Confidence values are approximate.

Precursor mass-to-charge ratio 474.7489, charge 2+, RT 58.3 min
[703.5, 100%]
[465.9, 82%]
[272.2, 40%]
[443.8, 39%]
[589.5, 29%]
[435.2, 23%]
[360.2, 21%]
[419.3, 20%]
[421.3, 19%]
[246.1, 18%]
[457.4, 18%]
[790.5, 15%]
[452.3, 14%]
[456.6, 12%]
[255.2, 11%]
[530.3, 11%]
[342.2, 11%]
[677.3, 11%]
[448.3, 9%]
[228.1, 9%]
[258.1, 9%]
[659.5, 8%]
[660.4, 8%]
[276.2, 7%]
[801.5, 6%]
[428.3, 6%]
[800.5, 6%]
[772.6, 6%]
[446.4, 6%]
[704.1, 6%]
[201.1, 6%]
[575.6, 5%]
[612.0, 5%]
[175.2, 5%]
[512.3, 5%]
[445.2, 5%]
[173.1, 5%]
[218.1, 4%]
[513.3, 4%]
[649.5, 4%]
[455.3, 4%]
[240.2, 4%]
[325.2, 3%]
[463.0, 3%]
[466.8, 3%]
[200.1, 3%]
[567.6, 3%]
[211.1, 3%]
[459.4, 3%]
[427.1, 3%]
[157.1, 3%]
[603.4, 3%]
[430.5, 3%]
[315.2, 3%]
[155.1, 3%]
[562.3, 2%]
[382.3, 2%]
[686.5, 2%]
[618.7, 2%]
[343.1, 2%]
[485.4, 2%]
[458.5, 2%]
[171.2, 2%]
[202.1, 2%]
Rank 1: [Carbamidomethyl]-TSNLGFPR
Assignment confidence: favoured, 70%
Runners-up: another sequence or form - outside chance, 30%
Fragment annotation:
  157.1 y1-H2O
  175.2 y1
  218.1 a2
  228.1 b2-H2O
  246.1 b2
  255.2 y2-NH3
  272.2 y2
  342.2 b3-H2O
  360.2 b3
  419.3 y3
  455.3 b4-H2O
  465.9 prec-H2O++
  512.3 b5-H2O
  530.3 b5
  589.5 y5
  659.5 b6-H2O
  677.3 b6
  703.5 y6
  790.5 y7

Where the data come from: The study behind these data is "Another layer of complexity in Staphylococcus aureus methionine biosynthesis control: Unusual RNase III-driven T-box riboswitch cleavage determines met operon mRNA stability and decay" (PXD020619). This one is from Staphylococcus aureus subsp. aureus str. Newman. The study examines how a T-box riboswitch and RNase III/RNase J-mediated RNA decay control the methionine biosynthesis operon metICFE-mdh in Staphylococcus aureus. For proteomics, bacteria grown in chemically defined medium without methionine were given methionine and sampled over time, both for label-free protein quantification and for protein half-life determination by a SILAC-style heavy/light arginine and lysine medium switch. The peptides result from digestion with trypsin. The method of fragmentation was CID. Fragment tolerance: 0.5 m/z.